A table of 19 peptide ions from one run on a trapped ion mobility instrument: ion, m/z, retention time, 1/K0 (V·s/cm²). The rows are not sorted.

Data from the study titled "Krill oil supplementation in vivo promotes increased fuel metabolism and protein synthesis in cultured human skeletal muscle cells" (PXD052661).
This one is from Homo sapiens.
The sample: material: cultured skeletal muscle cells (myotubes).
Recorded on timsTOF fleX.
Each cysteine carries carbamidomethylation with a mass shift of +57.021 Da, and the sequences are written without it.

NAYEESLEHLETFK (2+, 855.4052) RT 30.3 min; 1/K0 = 0.985
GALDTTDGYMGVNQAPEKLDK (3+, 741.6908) RT 24.9 min; 1/K0 = 0.897
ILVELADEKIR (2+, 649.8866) RT 24.7 min; 1/K0 = 0.911
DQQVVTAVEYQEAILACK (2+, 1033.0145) RT 38.5 min; 1/K0 = 1.095
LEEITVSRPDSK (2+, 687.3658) RT 14.9 min; 1/K0 = 0.898
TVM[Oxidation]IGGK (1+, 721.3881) RT 11.2 min; 1/K0 = 1.116
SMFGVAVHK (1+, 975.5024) RT 16.4 min; 1/K0 = 1.274
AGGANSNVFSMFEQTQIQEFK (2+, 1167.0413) RT 47.7 min; 1/K0 = 1.117
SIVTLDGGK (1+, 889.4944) RT 16.9 min; 1/K0 = 1.259
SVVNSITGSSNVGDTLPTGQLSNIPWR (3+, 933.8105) RT 45.9 min; 1/K0 = 0.901
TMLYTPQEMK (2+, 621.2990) RT 22.1 min; 1/K0 = 0.860
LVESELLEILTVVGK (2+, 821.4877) RT 59.5 min; 1/K0 = 1.026
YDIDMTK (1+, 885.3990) RT 16.0 min; 1/K0 = 1.239
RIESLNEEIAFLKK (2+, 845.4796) RT 27.7 min; 1/K0 = 1.015
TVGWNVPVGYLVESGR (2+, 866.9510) RT 43.2 min; 1/K0 = 0.984
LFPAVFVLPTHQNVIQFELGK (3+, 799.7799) RT 54.2 min; 1/K0 = 0.858
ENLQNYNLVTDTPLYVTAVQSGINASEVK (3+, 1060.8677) RT 51.5 min; 1/K0 = 1.119
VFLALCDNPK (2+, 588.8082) RT 27.3 min; 1/K0 = 0.856
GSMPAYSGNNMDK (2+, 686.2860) RT 13.0 min; 1/K0 = 0.872